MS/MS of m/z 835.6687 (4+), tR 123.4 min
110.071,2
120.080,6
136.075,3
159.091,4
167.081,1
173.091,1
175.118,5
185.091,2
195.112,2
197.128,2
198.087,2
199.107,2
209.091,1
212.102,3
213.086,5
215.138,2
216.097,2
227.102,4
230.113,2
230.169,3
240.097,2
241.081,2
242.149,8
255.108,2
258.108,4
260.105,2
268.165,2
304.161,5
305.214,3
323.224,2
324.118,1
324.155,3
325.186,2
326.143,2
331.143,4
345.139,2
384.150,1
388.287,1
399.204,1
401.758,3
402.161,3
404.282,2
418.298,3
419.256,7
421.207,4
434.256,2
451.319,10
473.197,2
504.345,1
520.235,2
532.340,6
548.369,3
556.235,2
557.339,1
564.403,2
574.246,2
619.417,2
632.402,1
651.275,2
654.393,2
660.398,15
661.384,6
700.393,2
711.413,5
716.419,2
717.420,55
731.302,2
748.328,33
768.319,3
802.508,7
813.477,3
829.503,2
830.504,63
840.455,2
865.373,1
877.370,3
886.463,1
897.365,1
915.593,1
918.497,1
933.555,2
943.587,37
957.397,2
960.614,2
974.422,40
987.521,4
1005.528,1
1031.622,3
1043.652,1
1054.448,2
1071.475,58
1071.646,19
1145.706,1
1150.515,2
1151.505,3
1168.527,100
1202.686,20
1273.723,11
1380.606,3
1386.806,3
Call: [TMTpro]-NLQGLLQMAITAGSQEPDPPPEPMSEER (confidence 99%)
Formula: C136[13C]7H232N36[15N]2O49S2
Theoretical neutral mass: 3338.6447 Da
Protein: Hsp70-binding protein 1 (Hspbp1, Q99P31)
Residues: 42-69
Measured neutral mass: 3338.646 Da
Annotated peaks: int(TA) 173.091, y1 175.118, int(PD-28) 185.091, int(PP) 195.112, int(IT-18) 197.128, int(SQ-18) 198.087, int(EP-28) 199.107, int(EP-18) 209.091, int(TAG-18) 212.102, int(PD) 213.086, int(IT) 215.138, int(SQ) 216.097, int(EP) 227.102, int(TAG) 230.113, int(QE-18) 240.097, int(LQ) 242.149, int(QE) 258.108, int(QM) 260.105, y2 304.161, tag ion 305.214, int(PPE) 324.155, y5^2+ 326.143, int(QMA) 331.143, int(SQE) 345.139, int(GSQE) 402.161, b1 419.256, int(PPPE) 421.207, a2 504.345, y4 520.235, b2 532.340, a3 632.402, y5 651.275, b3 660.398, b4-17 700.393, b4 717.420, y6-17 731.302, y6 748.328, a5 802.508, b5-17 813.477, b5 830.504, y7 877.370, a6 915.593, b6 943.587, y8-17 957.397, y8 974.422, a7 1043.652, y9-17 1054.448, y9 1071.475, b7 1071.646, y10-18 1150.515, y10-17 1151.505, y10 1168.527, b8 1202.686, b9 1273.723, y12 1380.606, b10 1386.806

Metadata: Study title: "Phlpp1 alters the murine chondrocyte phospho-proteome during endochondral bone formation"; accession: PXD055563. The sample material stems from Mus musculus. The protease here was trypsin. Instrument | Orbitrap Fusion Lumos.